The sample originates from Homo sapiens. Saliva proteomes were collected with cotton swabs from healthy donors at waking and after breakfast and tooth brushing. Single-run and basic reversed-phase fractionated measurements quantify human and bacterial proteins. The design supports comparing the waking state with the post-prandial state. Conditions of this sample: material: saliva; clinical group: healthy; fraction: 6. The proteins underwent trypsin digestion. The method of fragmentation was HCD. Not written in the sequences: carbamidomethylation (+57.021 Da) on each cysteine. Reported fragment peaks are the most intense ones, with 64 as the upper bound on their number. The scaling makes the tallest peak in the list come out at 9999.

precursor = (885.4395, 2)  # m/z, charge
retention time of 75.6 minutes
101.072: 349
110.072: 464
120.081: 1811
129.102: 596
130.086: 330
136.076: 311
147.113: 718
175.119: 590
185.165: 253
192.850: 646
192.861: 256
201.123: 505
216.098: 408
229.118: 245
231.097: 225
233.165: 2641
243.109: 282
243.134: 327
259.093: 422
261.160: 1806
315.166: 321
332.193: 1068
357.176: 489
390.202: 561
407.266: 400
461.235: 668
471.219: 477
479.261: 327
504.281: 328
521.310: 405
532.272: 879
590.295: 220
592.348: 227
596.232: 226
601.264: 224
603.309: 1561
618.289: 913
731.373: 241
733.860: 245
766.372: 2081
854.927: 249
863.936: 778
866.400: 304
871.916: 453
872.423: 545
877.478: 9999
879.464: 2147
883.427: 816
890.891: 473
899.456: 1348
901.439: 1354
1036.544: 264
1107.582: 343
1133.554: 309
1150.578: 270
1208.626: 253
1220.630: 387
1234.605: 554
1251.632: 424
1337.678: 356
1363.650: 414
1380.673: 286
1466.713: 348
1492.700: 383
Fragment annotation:
mz,ion
101.072,immonium Q
120.081,immonium F
129.102,y1-H2O
130.086,y1-NH3
136.076,immonium Y
147.113,y1
216.098,int. TN
231.097,int. ET
233.165,a2
243.134,int. LE
259.093,int. EE
261.160,b2
315.166,y3-NH3
332.193,y3
390.202,b3
461.235,y4
532.272,y5
603.309,y6
766.372,y7
879.464,y8
1036.544,y9
1133.554,y10-NH3
1150.578,y10
1234.605,y11-NH3
1251.632,y11
1363.650,y12-NH3
1380.673,y12
1492.700,y13-NH3
Top candidate: FLEETNR(+0.98)LYAAEGQK
Confidence: probable, 95%
Formula: C78H120N20O27; Calculated mass: 1768.8632 Da; Precursor mass error: +0.7 ppm; Intensity explained: 46%; Bonds covered: 12 of 14; Species: Homo sapiens; Residues whose order the peaks leave open: F1-L2, G13-Q14